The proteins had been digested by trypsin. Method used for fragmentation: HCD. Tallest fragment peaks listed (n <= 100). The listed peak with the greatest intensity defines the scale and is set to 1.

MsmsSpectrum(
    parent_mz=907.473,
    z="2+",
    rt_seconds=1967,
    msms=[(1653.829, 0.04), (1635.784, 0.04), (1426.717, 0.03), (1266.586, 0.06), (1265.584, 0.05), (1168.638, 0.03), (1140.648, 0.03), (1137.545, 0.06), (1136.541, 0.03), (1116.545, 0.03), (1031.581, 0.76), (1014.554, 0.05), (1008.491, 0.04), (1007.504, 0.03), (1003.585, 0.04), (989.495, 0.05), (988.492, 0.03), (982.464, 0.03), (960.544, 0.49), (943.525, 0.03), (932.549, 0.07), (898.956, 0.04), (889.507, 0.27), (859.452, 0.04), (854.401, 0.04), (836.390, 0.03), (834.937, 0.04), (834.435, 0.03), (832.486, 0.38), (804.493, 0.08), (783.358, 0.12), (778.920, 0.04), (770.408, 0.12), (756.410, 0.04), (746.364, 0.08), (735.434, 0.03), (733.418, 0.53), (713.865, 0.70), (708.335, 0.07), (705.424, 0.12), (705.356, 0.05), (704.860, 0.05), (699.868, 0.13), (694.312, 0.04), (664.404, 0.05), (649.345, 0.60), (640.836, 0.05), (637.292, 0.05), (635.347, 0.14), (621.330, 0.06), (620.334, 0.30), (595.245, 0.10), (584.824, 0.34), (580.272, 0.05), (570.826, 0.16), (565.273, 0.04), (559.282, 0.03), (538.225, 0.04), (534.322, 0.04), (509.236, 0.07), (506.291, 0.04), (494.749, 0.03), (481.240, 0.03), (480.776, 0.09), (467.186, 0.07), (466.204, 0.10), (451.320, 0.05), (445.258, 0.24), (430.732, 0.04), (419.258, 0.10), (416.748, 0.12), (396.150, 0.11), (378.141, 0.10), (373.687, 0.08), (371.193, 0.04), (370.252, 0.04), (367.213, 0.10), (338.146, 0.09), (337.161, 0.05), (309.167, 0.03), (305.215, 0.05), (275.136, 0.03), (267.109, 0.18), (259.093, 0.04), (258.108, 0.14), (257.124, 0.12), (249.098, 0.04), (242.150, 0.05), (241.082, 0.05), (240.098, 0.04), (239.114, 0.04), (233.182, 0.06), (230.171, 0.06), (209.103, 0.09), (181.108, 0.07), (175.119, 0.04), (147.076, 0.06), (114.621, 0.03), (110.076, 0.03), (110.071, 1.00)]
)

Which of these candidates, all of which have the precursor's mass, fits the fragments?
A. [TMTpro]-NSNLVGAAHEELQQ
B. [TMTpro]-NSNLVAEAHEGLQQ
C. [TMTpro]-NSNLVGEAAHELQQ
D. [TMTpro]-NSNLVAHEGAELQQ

It is A, [TMTpro]-NSNLVGAAHEELQQ. Tally of matched b and y ions: 20 for A, 12 for B, 14 for C and 13 for D.

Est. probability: 0.99
Peak labels:
- imm(H), 110.071
- y1, 147.076
- AH-28 internal, 181.108
- AH internal, 209.103
- HE-28 internal, 239.114
- EE-18 internal, 241.082
- LQ internal, 242.150
- HE-18 internal, 249.098
- y2-18, 257.124
- y2-17, 258.108
- EE internal, 259.093
- HE internal, 267.109
- y2, 275.136
- tag ion, 305.215
- GAAH internal, 337.161
- AHE internal, 338.146
- y3-17, 371.193
- HEE-18 internal, 378.141
- HEE internal, 396.150
- b1, 419.258
- AHEE internal, 467.186
- b2, 506.291
- HEEL internal, 509.236
- b9^2+, 584.824
- b3, 620.334
- b10-17^2+, 640.836
- b10^2+, 649.345
- b11-18^2+, 704.860
- b11-17^2+, 705.356
- a4, 705.424
- b11^2+, 713.865
- b4, 733.418
- b12^2+, 770.408
- y6, 783.358
- a5, 804.493
- b5, 832.486
- b13^2+, 834.435
- b13^2+ isotope, 834.937
- y7-18, 836.390
- y7, 854.401
- b6, 889.507
- parent-17^2+, 898.956
- a7, 932.549
- b7-17, 943.525
- b7, 960.544
- y9, 982.464
- a8, 1003.585
- b8-17, 1014.554
- b8, 1031.581
- a9, 1140.648
- b9, 1168.638
- b11, 1426.717